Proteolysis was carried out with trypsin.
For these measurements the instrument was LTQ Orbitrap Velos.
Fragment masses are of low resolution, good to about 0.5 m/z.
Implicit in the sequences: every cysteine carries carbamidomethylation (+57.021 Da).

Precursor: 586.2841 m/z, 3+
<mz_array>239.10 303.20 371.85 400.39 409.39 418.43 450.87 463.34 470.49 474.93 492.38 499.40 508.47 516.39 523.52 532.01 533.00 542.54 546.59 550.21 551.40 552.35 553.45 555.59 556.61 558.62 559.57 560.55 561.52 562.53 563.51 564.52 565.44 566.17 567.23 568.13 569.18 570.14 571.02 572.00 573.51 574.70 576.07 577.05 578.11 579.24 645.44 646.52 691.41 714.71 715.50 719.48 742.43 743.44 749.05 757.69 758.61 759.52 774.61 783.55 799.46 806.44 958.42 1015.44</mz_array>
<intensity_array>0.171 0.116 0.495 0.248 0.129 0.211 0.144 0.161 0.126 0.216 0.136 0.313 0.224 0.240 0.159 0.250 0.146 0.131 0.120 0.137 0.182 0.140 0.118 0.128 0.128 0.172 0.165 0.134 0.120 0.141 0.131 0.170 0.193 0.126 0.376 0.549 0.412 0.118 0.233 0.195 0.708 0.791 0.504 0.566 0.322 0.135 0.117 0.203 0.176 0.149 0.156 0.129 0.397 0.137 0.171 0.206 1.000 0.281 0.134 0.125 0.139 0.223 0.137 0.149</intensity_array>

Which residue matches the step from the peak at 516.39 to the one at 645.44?
The distance between the peaks is 129.05, which fits the residue mass of glutamate (E), 129.04.

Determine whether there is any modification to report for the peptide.
Nope.

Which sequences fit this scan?
KPLWCGDTGPENVQR
Confidence: 0.99

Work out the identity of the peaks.
| m/z | ion |
|---|---|
| 303.20 | y2 |
| 371.85 | b6(2+) or y6(2+) |
| 400.39 | y7(2+) |
| 450.87 | y8(2+) |
| 508.47 | y9(2+) or b9(2+) |
| 516.39 | y4 |
| 645.44 | y5 |
| 742.43 | y6 or b6 |
| 799.46 | y7 |
| 958.42 | b8 |
| 1015.44 | y9 or b9 |

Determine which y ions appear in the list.
y2, y4, y5, y7 and y8.

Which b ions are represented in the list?
b8.

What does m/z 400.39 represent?
m/z 400.39, ion y7(2+), the last 7 residues (GPENVQR), charge 2+.

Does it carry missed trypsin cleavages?
No missed cleavages.